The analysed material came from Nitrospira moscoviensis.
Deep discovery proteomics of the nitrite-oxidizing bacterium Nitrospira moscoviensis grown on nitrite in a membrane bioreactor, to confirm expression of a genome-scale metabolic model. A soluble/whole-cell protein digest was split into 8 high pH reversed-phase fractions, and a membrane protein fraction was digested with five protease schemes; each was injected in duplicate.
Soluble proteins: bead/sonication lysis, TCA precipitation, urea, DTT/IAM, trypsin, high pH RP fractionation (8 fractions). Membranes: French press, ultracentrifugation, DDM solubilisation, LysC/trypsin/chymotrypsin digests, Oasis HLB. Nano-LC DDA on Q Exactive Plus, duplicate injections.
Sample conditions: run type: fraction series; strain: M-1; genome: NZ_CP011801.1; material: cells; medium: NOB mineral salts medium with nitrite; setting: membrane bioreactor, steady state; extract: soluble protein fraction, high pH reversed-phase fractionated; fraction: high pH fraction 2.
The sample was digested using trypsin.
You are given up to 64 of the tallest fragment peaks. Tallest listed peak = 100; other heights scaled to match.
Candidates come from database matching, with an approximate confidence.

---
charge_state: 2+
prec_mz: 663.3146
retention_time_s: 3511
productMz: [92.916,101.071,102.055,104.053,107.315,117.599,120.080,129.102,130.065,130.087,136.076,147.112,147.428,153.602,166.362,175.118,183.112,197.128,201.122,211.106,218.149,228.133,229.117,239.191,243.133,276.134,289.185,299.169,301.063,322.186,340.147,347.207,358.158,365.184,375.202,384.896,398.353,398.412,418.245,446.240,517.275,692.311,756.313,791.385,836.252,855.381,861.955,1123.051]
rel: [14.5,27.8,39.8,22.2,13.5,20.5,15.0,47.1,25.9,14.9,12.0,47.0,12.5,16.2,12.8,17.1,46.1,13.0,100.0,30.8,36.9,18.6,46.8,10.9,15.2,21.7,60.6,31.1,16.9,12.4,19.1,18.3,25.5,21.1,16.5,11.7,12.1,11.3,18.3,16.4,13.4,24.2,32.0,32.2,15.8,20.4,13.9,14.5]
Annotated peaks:
- 201.12: a2
- 129.10: y1-H2O
- 147.11: y1
- 229.12: b2
- 102.06: a1
- 218.15: y2
- 791.39: y7-CH4SO
- 756.31: y6
- 211.11: b2-H2O
- 358.16: b3
- 104.05: immonium M
- 365.18: y3
- 855.38: y7
- 340.15: b3-H2O
- 243.13: internal EI
- 120.08: immonium F
- 130.09: y1-NH3
Sequence: EVEIVDFEM(+15.99)AK, secure
Calculated monoisotopic mass: 1324.6221 Da
Intensity explained: 49%
Backbone bonds with an ion: 7 of 10
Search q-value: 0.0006
Protein's organism: Nitrospira moscoviensis
Observed mass: 1324.615 Da